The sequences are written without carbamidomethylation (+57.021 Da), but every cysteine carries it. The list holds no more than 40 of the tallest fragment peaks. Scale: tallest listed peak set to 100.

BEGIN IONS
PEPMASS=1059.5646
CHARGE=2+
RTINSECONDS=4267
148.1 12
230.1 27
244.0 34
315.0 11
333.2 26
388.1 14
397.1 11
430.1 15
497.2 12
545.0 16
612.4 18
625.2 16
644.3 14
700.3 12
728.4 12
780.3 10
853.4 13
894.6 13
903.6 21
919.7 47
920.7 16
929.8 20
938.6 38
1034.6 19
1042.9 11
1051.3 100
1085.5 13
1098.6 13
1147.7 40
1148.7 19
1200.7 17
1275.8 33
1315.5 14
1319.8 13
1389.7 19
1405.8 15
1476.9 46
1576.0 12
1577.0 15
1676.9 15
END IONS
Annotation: 919.7 -> y8 | 1034.6 -> y9 | 1147.7 -> y10 | 1275.8 -> y11 | 244.0 -> b2 | 625.2 -> b6-H2O | 920.7 -> y8 isotope | 1148.7 -> y10 isotope
ID: NEAQTVAEKLDGQSFVLIR
Conf.: 90%
Mods: none
Formula: C92H152N26O31
Calculated monoisotopic mass: 2117.1117 Da
Precursor error: +1.4 ppm
Intensity explained: 27%
Backbone bonds with an ion: 5 of 18
Organism: Methylorubrum extorquens
Neutral mass: 2117.115 Da
Stretches of unproven order: N1-E2, A3-E8, G12-R19

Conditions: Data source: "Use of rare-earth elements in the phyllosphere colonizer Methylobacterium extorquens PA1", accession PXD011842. Source species: Methylorubrum extorquens PA1. The sample: strain: PA1; material: bacterial cells. Digestion of the proteins employed trypsin. Acquisition: HCD on Orbitrap Fusion. Low-resolution MS/MS; allow 0.5 m/z on fragment masses.